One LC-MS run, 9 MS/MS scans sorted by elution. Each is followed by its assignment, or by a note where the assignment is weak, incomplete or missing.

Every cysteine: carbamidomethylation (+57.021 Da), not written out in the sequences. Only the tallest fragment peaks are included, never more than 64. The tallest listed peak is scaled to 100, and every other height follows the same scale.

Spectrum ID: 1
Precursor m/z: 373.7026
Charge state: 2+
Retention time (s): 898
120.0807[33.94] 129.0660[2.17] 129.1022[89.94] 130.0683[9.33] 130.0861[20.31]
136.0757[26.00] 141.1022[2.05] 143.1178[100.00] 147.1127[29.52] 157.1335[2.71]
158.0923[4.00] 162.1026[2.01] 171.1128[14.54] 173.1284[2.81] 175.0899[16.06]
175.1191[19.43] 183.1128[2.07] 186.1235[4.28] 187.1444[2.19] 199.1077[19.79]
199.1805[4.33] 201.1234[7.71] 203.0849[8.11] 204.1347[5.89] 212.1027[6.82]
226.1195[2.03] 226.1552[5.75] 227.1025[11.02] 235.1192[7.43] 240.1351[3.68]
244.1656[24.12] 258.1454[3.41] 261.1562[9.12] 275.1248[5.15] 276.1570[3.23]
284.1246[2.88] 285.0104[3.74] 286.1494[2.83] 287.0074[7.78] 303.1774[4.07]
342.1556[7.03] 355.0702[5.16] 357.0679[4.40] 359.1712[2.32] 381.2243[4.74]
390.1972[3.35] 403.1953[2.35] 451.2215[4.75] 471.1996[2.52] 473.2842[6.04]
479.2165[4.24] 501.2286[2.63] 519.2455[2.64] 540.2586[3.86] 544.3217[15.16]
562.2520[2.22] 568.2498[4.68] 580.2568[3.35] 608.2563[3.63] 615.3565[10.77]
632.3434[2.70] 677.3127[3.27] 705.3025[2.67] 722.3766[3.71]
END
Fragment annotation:
175.1191 y1 +R
303.1774 y3 +GA
473.2842 y5 +GL
544.3217 y6 +A
615.3565 y7 +A
203.0849 b2 +MA
158.0923 y1-NH3
286.1494 y3-NH3
175.0899 a2
Ranking:
#1 MAAGLGAR	80%
#2 other	20%

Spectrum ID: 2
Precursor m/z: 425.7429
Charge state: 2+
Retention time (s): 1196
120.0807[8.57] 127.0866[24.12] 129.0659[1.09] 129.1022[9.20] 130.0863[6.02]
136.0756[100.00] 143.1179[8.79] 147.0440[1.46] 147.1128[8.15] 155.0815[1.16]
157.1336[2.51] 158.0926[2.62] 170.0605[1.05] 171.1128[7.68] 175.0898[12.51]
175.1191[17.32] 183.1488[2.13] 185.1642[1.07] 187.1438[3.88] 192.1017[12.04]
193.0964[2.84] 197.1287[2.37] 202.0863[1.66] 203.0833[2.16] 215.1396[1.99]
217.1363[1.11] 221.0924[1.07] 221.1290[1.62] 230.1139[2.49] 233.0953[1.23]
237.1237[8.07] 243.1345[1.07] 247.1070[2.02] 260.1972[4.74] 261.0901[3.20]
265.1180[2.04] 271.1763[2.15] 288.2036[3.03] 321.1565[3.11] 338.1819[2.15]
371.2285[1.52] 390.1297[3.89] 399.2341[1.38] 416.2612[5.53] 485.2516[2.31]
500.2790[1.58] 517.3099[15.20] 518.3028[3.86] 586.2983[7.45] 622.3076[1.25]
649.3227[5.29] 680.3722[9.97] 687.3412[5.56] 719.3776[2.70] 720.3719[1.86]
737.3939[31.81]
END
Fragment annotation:
175.1191 y1 +R
288.2036 y2 +L
416.2612 y3 +Q
517.3099 y4 +T
680.3722 y5 +Y
737.3939 y6 +G
171.1128 b2 +LG
158.0926 y1-NH3
271.1763 y2-NH3
399.2341 y3-NH3
500.2790 y4-NH3
719.3776 y6-H2O
720.3719 y6-NH3
143.1179 a2
193.0964 internal GY-CO
221.0924 internal GY
230.1139 internal TQ
237.1237 internal YT-CO
247.1070 internal YT-H2O
265.1180 internal YT
136.0756 Y immonium
Ranking:
#1 LGYTQLR	98%
Calculated monoisotopic mass: 849.4709 Da

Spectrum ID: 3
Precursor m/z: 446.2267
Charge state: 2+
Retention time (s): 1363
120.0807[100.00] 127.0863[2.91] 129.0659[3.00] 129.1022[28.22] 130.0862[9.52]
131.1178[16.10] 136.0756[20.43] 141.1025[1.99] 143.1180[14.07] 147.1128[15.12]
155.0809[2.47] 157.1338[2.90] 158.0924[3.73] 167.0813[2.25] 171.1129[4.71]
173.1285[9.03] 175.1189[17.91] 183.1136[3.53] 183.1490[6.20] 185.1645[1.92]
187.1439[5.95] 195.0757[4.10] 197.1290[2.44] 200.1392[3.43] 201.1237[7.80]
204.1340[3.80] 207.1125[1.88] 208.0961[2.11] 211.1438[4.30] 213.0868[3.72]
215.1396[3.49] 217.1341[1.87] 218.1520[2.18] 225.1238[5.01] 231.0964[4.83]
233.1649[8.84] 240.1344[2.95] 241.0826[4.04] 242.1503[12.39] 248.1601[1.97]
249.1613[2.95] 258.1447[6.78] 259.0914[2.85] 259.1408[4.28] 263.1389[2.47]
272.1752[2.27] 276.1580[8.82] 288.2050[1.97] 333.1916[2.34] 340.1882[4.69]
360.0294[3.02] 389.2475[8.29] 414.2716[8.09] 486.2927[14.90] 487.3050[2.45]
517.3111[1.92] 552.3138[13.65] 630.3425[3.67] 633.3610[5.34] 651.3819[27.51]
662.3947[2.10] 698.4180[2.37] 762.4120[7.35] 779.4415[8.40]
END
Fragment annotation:
147.1128 y1 +K
276.1580 y2 +E
486.2927 y4 +PL
633.3610 y5 +F
762.4120 y6 +E
259.0914 b2 +EE
129.1022 y1-H2O
130.0862 y1-NH3
258.1447 y2-H2O
241.0826 b2-H2O
231.0964 a2
340.1882 internal PLE
120.0807 F immonium
Ranking:
#1 EEFPLEK	80%
#2 other	20%

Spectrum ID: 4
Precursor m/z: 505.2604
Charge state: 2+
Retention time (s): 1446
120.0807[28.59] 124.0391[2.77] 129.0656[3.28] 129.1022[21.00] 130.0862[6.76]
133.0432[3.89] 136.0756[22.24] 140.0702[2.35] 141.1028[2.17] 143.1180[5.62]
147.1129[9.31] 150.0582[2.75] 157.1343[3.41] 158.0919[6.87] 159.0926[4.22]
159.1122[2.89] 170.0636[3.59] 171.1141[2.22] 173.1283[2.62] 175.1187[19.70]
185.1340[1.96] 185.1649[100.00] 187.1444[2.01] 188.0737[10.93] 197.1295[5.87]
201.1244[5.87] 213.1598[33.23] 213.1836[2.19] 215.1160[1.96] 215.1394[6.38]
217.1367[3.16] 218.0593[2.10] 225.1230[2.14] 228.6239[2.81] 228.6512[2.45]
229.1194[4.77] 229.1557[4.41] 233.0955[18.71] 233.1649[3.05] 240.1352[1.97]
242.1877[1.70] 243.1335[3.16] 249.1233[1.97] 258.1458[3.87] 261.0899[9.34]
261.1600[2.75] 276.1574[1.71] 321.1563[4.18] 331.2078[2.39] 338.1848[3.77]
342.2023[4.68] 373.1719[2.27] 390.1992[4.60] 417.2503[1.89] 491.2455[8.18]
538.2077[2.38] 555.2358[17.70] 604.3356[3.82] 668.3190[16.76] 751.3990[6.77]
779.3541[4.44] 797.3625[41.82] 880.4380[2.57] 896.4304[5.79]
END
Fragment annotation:
175.1187 y1 +R
338.1848 y2 +Y
555.2358 y4 +GC
668.3190 y5 +I
797.3625 y6 +E
896.4304 y7 +V
213.1598 b2 +LV
342.2023 b3 +E
158.0919 y1-NH3
321.1563 y2-NH3
538.2077 y4-NH3
779.3541 y6-H2O
185.1649 a2
143.1180 internal IG-CO
171.1141 internal IG
201.1244 internal VE-CO
215.1394 internal EI-CO
218.0593 internal GC
225.1230 internal EI-H2O
229.1194 internal VE
243.1335 internal EI
133.0432 C(cam) immonium
136.0756 Y immonium
Ranking:
#1 LVEIGCYR	95%
Calculated monoisotopic mass: 1008.5063 Da
Probably mixed in: MEFLTNEK, charge 2, m/z 506.24; its peaks: y1 147.1129, b2 261.0899, y2 276.1574, y3 390.1992, y4 491.2455, y6 751.3990, y7 880.4380

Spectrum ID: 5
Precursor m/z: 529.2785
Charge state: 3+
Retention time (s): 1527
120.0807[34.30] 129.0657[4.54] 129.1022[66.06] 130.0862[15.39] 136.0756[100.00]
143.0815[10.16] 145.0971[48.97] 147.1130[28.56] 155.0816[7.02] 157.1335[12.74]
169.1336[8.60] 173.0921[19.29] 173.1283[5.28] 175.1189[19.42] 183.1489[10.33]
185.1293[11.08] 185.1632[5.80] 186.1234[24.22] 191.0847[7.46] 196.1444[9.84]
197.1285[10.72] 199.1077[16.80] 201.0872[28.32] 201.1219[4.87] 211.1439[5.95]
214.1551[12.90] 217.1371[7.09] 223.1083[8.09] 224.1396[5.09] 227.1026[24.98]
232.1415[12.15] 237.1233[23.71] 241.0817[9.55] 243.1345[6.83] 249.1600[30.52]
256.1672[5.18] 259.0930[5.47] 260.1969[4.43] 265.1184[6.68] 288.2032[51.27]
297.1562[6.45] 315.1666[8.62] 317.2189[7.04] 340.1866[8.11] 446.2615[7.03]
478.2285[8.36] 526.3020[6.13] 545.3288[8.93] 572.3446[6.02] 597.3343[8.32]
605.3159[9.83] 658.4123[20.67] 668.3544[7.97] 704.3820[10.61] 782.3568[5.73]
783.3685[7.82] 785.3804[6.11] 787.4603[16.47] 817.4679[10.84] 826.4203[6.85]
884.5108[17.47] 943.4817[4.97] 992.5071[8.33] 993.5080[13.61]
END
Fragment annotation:
175.1189 y1 +R
288.2032 y2 +I
129.0657 b2 +GA
526.3020 b6
Ranking:
#1 GAQIGVLATENEDIR	40%
#2 GVVYISLADNMLYK	5%
#3 other	55%
More than one peptide fits the precursor and some of the fragments.

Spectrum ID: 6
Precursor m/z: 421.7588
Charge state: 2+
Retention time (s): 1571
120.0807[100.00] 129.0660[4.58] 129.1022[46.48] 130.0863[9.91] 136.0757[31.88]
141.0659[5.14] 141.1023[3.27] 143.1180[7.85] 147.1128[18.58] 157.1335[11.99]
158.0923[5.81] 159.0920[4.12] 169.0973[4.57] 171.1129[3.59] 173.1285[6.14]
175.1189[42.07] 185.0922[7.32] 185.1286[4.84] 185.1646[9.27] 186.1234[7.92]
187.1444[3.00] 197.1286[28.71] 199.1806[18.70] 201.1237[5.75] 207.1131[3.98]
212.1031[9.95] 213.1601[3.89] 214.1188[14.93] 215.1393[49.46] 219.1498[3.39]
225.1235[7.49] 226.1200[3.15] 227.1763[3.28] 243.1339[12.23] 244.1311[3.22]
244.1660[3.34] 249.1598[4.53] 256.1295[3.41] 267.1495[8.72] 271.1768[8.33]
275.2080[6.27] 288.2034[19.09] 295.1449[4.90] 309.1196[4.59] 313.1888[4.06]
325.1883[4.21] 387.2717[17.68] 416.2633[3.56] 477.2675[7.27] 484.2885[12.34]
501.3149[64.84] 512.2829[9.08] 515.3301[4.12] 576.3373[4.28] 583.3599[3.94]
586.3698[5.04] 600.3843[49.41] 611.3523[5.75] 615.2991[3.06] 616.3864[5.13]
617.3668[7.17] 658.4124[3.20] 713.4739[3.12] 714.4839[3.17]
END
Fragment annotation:
175.1189 y1 +R
288.2034 y2 +L
387.2717 y3 +V
501.3149 y4 +N
600.3843 y5 +V
713.4739 y6 +L
243.1339 b2 +EL
158.0923 y1-NH3
271.1768 y2-NH3
484.2885 y4-NH3
583.3599 y5-NH3
225.1235 b2-H2O
215.1393 a2
313.1888 internal VNV
Ranking:
#1 ELVNVLR	98%
Calculated monoisotopic mass: 841.5022 Da

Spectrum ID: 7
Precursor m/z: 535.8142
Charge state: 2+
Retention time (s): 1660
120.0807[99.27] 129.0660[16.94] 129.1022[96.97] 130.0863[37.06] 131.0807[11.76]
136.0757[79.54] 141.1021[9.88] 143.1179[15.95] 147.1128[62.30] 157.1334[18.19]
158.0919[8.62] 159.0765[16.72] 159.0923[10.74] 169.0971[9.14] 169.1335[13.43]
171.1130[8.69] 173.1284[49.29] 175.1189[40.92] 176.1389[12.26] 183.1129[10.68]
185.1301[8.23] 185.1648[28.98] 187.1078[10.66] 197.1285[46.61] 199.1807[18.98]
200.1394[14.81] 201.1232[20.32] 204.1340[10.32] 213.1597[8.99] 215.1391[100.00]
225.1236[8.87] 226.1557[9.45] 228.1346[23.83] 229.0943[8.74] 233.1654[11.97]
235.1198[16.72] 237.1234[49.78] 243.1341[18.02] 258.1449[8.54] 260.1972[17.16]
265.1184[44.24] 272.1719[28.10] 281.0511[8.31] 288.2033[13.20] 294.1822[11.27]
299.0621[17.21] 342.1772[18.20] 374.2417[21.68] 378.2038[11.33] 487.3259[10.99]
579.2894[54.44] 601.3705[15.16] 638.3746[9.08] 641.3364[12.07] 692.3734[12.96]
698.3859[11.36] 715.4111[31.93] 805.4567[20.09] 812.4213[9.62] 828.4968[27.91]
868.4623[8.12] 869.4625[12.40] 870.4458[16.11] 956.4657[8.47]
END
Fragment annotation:
147.1128 y1 +K
260.1972 y2 +L
374.2417 y3 +N
487.3259 y4 +I
601.3705 y5 +N
715.4111 y6 +N
828.4968 y7 +L
243.1341 b2 +EI
129.1022 y1-H2O
130.0863 y1-NH3
698.3859 y6-NH3
225.1236 b2-H2O
215.1391 a2
342.1772 internal LNN
Ranking:
#1 EILNNINLK	99%
Calculated monoisotopic mass: 1069.6132 Da

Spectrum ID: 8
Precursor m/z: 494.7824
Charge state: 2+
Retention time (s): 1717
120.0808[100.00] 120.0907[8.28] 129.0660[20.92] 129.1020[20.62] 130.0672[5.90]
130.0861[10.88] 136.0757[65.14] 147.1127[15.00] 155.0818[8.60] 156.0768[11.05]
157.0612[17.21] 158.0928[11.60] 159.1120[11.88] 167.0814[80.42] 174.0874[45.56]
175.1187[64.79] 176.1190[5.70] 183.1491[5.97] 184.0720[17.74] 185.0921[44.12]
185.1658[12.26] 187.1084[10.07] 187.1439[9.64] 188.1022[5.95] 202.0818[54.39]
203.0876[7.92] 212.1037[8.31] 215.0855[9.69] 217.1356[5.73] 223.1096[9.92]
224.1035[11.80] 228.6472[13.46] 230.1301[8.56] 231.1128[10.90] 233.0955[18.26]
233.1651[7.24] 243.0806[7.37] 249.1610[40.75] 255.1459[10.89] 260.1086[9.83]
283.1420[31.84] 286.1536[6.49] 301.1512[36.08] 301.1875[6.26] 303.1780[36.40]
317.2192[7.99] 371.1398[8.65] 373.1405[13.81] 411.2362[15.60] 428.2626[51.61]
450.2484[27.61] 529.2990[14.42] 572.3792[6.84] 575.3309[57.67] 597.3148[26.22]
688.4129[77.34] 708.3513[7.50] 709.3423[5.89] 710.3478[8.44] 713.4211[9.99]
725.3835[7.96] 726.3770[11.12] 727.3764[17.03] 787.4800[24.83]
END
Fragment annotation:
175.1187 y1 +R
428.2626 y4 +PGV
575.3309 y5 +F
688.4129 y6 +I
787.4800 y7 +V
202.0818 b2 +NS
301.1512 b3 +V
158.0928 y1-NH3
411.2362 y4-NH3
184.0720 b2-H2O
283.1420 b3-H2O
174.0874 a2
155.0818 internal PG
159.1120 internal SV-CO
187.1084 internal SV
120.0808 F immonium
203.0876 b2 isotope
Ranking:
#1 NSVIFPGVR	90%
Calculated monoisotopic mass: 987.5502 Da

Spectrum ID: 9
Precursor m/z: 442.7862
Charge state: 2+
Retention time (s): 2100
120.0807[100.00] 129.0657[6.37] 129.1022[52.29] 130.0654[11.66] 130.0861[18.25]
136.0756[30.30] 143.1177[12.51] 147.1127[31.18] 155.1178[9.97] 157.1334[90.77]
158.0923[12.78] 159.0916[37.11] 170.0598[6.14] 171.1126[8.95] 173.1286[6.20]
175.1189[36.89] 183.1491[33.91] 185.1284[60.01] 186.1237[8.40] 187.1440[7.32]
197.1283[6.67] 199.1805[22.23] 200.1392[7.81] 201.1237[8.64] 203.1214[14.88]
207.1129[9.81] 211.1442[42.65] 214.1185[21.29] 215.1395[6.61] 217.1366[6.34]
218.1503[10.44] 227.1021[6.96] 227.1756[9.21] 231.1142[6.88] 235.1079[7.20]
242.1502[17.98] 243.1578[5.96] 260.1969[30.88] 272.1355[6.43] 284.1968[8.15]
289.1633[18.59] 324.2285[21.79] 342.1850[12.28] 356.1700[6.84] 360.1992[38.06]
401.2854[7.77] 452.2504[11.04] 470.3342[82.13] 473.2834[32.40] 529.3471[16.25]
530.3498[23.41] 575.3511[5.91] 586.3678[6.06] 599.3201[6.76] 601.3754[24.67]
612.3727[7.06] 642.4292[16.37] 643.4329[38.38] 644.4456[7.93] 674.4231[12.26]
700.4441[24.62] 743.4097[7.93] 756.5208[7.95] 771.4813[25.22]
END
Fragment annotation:
147.1127 y1 +K
260.1969 y2 +I
470.3342 y4 +PL
601.3754 y5 +M
700.4441 y6 +V
771.4813 y7 +A
185.1284 b2 +LA
284.1968 b3 +V
129.1022 y1-H2O
130.0861 y1-NH3
157.1334 a2
324.2285 internal PLI
342.1850 internal MPL
Ranking:
#1 LAVMPLIK	95%
Calculated monoisotopic mass: 883.5565 Da

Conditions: Peptides were produced with trypsin as the protease. Instrument: Q Exactive HF, HCD.